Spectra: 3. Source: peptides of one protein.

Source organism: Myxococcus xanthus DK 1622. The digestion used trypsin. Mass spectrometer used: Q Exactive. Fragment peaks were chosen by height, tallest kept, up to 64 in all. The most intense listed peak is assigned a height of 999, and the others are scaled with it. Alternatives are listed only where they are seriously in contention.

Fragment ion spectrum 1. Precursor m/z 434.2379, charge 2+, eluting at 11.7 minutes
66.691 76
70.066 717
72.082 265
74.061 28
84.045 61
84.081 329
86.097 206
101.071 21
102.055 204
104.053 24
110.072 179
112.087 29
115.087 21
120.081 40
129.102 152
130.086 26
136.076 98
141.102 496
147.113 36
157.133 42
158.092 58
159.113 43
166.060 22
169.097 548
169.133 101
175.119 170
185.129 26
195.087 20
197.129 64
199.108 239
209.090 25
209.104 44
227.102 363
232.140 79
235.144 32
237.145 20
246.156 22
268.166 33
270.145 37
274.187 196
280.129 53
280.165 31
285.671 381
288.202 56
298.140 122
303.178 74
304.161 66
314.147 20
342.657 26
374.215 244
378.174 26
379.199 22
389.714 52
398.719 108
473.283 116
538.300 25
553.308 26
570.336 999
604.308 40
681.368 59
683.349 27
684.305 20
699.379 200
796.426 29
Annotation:
175.12: y1
232.14: y2
303.18: y3
374.22: y4
473.28: y5
237.15: y5(2+)
570.34: y6
285.67: y6(2+)
699.38: y7
796.43: y8
398.72: y8(2+)
169.10: b2
298.14: b3
158.09: y1-NH3
553.31: y6-NH3
681.37: y7-H2O
389.71: y8-H2O(2+)
280.13: b3-H2O
141.10: a2
270.15: a3
169.13: int. PV-CO
197.13: int. PV
199.11: int. PE-CO
209.09: int. PE-H2O
227.10: int. PE
268.17: int. PVA
70.07: Imm-P
72.08: Imm-V
84.05: Imm-E-H2O
102.06: Imm-E
112.09: Imm-R-NH3
Possible peptides:
#1 APEPVAAGR - 99%

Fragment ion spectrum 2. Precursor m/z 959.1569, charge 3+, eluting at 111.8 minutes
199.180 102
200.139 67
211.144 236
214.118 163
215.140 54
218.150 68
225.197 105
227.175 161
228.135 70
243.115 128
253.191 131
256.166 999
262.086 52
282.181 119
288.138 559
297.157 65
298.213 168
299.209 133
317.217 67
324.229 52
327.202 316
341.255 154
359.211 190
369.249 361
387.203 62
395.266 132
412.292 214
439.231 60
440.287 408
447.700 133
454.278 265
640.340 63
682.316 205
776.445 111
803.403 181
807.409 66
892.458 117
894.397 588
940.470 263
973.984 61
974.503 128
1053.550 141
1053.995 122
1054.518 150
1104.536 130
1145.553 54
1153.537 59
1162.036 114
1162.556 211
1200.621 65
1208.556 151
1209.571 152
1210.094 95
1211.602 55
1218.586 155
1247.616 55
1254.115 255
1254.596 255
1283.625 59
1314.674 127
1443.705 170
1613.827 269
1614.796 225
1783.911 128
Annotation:
218.15: y2
317.22: y3
454.28: y4
640.34: y6
803.40: y7
940.47: y8
1053.55: y9
1200.62: y10
1314.67: y11
1443.71: y12
1613.83: y14
807.41: y14(2+)
1783.91: y16
892.46: y16(2+)
973.98: y17(2+)
1054.00: y18(2+)
1104.54: y19(2+)
1162.04: y20(2+)
1218.59: y21(2+)
1254.12: y22(2+)
256.17: b3
369.25: b4
440.29: b5
1211.60: b22(2+)
200.14: y2-H2O
299.21: y3-H2O
1153.54: y20-NH3(2+)
1209.57: y21-H2O(2+)
1210.09: y21-NH3(2+)
1145.55: b21-NH3(2+)
341.26: a4
412.29: a5
199.18: int. LL-CO
227.18: int. LL
228.14: int. GLG
262.09: int. TC[Carbamidomethyl]
298.21: int. ALL
Possible peptides:
#1 AALLALDTC[Carbamidomethyl]YGLGLENFLHYADHVAK - 99%

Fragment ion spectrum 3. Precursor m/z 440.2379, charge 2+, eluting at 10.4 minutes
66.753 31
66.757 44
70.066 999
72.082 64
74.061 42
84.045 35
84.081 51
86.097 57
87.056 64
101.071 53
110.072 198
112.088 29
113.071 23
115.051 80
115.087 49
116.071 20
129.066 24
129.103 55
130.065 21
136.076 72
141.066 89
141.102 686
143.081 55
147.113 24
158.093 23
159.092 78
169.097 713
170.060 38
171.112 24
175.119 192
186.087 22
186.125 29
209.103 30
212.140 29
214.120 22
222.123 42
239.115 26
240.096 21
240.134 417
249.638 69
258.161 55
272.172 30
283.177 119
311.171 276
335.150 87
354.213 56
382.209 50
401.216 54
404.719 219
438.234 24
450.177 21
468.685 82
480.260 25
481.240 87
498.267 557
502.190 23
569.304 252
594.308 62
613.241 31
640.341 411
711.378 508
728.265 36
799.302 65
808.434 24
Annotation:
175.12: y1
401.22: y3
498.27: y4
249.64: y4(2+)
569.30: y5
640.34: y6
711.38: y7
808.43: y8
404.72: y8(2+)
169.10: b2
240.13: b3
311.17: b4
382.21: b5
158.09: y1-NH3
480.26: y4-H2O
481.24: y4-NH3
222.12: b3-H2O
141.10: a2
212.14: a3
283.18: a4
354.21: a5
115.09: int. AA-CO
143.08: int. AA
214.12: int. AAA
70.07: Imm-P
84.05: Imm-E-H2O
112.09: Imm-R-NH3
Possible peptides:
#1 APAAAPPER - 99%
Probably co-isolated: GGAPTHADYDC[Carbamidomethyl]R (3+, m/z 440.52): b2 115.05, b3 186.09, y2 335.15, y3 450.18, y4 613.24, y5 728.27, y6 799.30

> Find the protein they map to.
Peptidase, M16 (Pitrilysin) family (MXAN_1141, Q1DD72).

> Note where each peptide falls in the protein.
APEPVAAGR (287-295), APAAAPPER (496-504), AALLALDTCYGLGLENFLHYADHVAK (883-908).

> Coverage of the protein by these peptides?
Sequence coverage is 5% (44 of 934 residues).